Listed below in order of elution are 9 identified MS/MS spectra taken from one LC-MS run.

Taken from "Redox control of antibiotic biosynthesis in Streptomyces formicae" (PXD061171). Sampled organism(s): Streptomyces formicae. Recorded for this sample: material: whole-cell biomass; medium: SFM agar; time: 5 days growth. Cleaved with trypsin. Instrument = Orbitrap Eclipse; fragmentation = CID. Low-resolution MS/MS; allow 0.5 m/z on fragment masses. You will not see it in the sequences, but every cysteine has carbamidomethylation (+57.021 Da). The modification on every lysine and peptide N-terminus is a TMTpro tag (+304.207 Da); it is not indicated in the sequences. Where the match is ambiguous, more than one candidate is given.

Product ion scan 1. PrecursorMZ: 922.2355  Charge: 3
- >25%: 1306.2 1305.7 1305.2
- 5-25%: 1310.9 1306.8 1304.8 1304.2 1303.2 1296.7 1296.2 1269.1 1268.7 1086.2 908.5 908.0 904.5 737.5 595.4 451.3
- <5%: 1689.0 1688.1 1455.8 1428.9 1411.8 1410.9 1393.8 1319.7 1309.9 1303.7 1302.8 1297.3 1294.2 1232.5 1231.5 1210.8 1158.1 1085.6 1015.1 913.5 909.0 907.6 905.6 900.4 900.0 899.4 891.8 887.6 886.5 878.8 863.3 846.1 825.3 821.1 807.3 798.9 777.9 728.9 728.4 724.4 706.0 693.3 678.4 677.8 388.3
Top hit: KAVTTTVTKPTEGSK
Confidence: 90%
Calculated mass: 2763.6852 Da; Protein's organism: Streptomyces formicae; Residues the ladder does not order: A2-V3, K9-T11, G13-S14
Peak assignments: y1 (451.3), y3 (595.4), b8^2 (706.0), y4 (724.4), y8^2 (728.4), b1 (737.5), y9^2 (777.9), y6-H2O (904.5), y6-H2O isotope (905.6), b3 (907.6), b12^2 (1085.6), b6 (1210.8), b7 (1309.9), b8-NH3 (1393.8), b8 (1410.9), b8 isotope (1411.8), y8 (1455.8)

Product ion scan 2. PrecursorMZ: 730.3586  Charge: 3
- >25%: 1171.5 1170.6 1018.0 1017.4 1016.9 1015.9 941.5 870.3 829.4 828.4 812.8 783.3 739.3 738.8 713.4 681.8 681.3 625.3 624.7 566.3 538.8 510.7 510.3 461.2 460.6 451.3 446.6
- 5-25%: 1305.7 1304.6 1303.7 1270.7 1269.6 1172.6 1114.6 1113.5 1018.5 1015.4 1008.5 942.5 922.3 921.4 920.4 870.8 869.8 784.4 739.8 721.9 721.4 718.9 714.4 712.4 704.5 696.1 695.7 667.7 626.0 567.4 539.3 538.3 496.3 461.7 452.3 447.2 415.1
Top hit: GTCCHVGGDIDFDK
Confidence: 99%
Calculated mass: 2188.0538 Da; Protein's organism: Streptomyces formicae; Residues the ladder does not order: G1-C4, G8-D9
Peak assignments: y1 (451.3), y1 isotope (452.3), b5^2 (460.6), b6^2 (510.3), b7^2 (538.8), y2 (566.3), b9^2 (624.7), b10^2 (681.3), y3 (713.4), y3 isotope (714.4), b11^2 (738.8), b4 (783.3), b4 isotope (784.4), y4 (828.4), y4 isotope (829.4), b13^2 (870.3), b5 (920.4), b5 isotope (921.4), y5 (941.5), y5 isotope (942.5), y7 (1113.5), y7 isotope (1114.6), y8 (1170.6), y8 isotope (1171.5), y9 (1269.6)

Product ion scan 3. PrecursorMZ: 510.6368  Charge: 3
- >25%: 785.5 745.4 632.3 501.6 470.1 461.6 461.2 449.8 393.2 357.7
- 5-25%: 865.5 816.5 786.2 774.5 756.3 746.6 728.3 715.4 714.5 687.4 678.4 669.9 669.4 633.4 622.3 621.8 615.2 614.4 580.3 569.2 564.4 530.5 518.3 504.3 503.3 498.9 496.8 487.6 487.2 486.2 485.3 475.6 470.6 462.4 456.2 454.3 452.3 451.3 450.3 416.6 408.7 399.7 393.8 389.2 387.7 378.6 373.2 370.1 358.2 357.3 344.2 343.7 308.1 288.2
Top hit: GVGPVALENTIR
Confidence: 99%
Calculated mass: 1528.8898 Da; Protein's organism: Streptomyces formicae; Residues the ladder does not order: G1-G3, P4-V5
Peak assignments: y2 (288.2), b5^2 (357.7), y6^2 (373.2), y3 (389.2), b6^2 (393.2), y7^2 (408.7), b7^2 (449.8), y4-H2O (485.3), y4 (503.3), b3 (518.3), y5-H2O (614.4), b10^2 (621.8), y5 (632.3), y5 isotope (633.4), b11-H2O^2 (669.4), b11^2 (678.4), b5 (714.5), b5 isotope (715.4), y6 (745.4), y6 isotope (746.6), b6 (785.5), y7 (816.5)

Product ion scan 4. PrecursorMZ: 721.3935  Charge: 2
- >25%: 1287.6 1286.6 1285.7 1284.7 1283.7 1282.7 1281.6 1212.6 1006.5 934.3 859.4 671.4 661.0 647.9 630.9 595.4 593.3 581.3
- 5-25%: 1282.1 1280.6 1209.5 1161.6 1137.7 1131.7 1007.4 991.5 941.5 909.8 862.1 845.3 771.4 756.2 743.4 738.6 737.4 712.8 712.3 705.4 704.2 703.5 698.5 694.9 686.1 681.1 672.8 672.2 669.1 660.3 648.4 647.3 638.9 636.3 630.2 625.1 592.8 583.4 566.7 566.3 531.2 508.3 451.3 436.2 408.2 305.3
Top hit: MFGMYGK
Confidence: 99%
Calculated mass: 1440.7755 Da; Protein's organism: Streptomyces formicae; Residues the ladder does not order: G3-M4
Peak assignments: a1 (408.2), b1 (436.2), y1 (451.3), y2 (508.3), y3 (671.4), y3 isotope (672.2), prec-H2O^2 (712.3), b4 (771.4), y5 (859.4), b5 (934.3), b6 (991.5), y6 (1006.5), y6 isotope (1007.4)

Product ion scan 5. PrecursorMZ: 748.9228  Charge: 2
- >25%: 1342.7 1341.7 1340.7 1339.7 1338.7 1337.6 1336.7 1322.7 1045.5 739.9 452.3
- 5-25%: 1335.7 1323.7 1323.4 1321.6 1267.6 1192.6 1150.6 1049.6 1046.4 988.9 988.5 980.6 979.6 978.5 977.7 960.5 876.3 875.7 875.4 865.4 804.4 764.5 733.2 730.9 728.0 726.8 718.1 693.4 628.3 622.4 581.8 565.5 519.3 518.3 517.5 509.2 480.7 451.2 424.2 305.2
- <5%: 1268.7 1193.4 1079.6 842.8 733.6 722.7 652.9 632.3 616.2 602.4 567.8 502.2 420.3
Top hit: FGLAATLATGDR
Confidence: 99%
Calculated mass: 1495.8319 Da; Protein's organism: Streptomyces formicae; Residues the ladder does not order: G10-D11
Peak assignments: a1 (424.2), b1 (452.3), y5-NH3 (502.2), b2 (509.2), y5 (519.3), b3 (622.4), y6 (632.3), b4 (693.4), y7 (733.2), prec-H2O^2 (739.9), b5 (764.5), y8 (804.4), b6 (865.4), y9 (875.4), b7-H2O (960.5), b7 (978.5), b7 isotope (979.6), y10 (988.5), y11 (1045.5), y11 isotope (1046.4), b8 (1049.6), b9 (1150.6), b11 (1322.7)

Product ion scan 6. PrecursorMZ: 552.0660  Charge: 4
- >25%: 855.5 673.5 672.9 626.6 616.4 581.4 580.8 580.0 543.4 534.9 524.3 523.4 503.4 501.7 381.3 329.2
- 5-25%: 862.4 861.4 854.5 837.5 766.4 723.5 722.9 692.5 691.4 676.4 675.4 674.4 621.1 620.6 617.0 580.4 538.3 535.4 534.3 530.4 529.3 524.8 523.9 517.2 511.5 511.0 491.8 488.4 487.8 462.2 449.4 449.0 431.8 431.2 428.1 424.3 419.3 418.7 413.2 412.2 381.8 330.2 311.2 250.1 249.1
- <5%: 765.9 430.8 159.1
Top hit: GSPEWWIANVKPGR
Confidence: 99%
Calculated mass: 2204.2352 Da; Protein's organism: Streptomyces formicae; Residues the ladder does not order: G1-E4, P12-R14
Peak assignments: W immonium (159.1), y3-H2O (311.2), y3 (329.2), y4^2 (381.3), y5^2 (430.8), y6^2 (487.8), y7^2 (523.4), y8^2 (580.0), b8^2 (616.4), y9^2 (672.9), b4 (675.4), b4 isotope (676.4), b10^2 (722.9), y10^2 (765.9), b5 (861.4), b5 isotope (862.4)

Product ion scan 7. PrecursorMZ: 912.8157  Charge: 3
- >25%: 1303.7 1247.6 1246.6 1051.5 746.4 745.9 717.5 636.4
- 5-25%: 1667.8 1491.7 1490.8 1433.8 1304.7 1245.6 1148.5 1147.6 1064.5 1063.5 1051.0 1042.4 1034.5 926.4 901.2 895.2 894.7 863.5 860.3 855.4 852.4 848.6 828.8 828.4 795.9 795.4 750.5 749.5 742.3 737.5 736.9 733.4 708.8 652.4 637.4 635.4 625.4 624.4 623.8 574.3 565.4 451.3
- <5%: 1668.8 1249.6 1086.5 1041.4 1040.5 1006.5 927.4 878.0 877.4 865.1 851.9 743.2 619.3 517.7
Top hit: AEDIDADLVGPSWGEQIANK
Confidence: 99%
Calculated mass: 2735.4263 Da; Protein's organism: Streptomyces formicae; Residues the ladder does not order: A1-I4, A6-D7, P11-S12, E15-Q16
Peak assignments: y1 (451.3), y2 (565.4), b8^2 (574.3), y3-NH3 (619.3), b9^2 (623.8), y3 (636.4), y3 isotope (637.4), b10^2 (652.4), y10^2 (717.5), b4 (733.4), y11-H2O^2 (736.9), y11^2 (745.9), y4 (749.5), y4 isotope (750.5), y12^2 (795.4), b13-H2O^2 (828.4), b5 (848.6), y6 (1006.5), b7 (1034.5), b17^2 (1051.5), y7 (1063.5), y7 isotope (1064.5), b18^2 (1086.5), b8 (1147.6), b8 isotope (1148.5), b9 (1246.6), b9 isotope (1247.6), y8 (1249.6), b10 (1303.7), b10 isotope (1304.7), y10 (1433.8), y11 (1490.8), y11 isotope (1491.7)

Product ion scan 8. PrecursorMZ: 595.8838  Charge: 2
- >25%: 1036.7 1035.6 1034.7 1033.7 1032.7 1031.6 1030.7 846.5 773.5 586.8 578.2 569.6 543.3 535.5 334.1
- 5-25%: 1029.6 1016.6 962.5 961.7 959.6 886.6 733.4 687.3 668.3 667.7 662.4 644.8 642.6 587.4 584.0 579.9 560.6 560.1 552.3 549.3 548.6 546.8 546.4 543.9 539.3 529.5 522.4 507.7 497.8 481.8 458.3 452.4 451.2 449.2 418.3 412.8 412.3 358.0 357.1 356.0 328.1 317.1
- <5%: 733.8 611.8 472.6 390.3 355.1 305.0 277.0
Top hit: LMLALIGR
Confidence: 99%
Calculated mass: 1189.7541 Da; Protein's organism: Streptomyces formicae; Residues the ladder does not order: none
Peak assignments: y3-NH3 (328.1), a1 (390.3), b1 (418.3), y4 (458.3), b2 (549.3), prec-H2O^2 (586.8), b3 (662.4), b4 (733.4), y7 (773.5), b5 (846.5), b6 (959.6), b7 (1016.6)

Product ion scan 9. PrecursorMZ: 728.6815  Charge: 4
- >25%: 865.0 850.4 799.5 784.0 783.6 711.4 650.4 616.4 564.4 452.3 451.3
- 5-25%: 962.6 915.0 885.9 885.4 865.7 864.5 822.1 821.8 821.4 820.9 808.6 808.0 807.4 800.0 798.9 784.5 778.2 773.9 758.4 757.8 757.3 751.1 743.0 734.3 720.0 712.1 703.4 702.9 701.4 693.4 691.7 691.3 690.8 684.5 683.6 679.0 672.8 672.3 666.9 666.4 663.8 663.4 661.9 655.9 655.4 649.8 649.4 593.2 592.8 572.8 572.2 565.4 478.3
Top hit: LGAVIASGIGGVTTLLDQYDVLK
Confidence: 90%
Calculated mass: 2910.6927 Da; Residues the ladder does not order: L1-I5, A6-V12, T13-L15, D17-D20
Peak assignments: y1 (451.3), y1 isotope (452.3), y2 (564.4), y2 isotope (565.4), b12^2 (650.4), y3 (663.4), b5 (758.4), b15^2 (808.0), b16^2 (864.5)